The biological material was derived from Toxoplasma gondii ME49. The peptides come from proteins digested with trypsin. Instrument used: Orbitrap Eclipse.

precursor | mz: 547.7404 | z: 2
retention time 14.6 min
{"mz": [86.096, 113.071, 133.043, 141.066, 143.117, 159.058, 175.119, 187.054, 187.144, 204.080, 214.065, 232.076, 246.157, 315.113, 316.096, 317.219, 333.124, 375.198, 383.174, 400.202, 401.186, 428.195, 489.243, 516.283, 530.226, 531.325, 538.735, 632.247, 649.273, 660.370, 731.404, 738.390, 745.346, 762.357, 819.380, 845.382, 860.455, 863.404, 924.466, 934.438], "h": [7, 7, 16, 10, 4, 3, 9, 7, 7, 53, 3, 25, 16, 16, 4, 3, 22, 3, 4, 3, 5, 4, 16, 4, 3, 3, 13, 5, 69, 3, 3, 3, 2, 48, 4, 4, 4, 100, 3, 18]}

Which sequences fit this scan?
C(+57.02)ATLC(+57.02)NEAR
Assignment confidence: very high

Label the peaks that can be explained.
863.404	y7
649.273	y5
204.080	a2
762.357	y6
232.076	b2
333.124	b3
934.438	y8
315.113	b3-H2O
489.243	y4
246.157	y2
133.043	a1
538.735	p-H2O++
175.119	y1
86.096	L/I immonium
632.247	y5-NH3
428.195	b4-H2O
375.198	y3
214.065	b2-H2O

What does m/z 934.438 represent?
The peak at m/z 934.438 comes from y8, that is, the last 8 residues (ATLCNEAR), charge 1+.

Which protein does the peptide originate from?
P-type Ca(2+) transporter (TGRH88_074790, A0A7J6K4B9), residues 550 to 558; it is shared, with other genes numbering 1.

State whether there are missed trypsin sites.
Zero.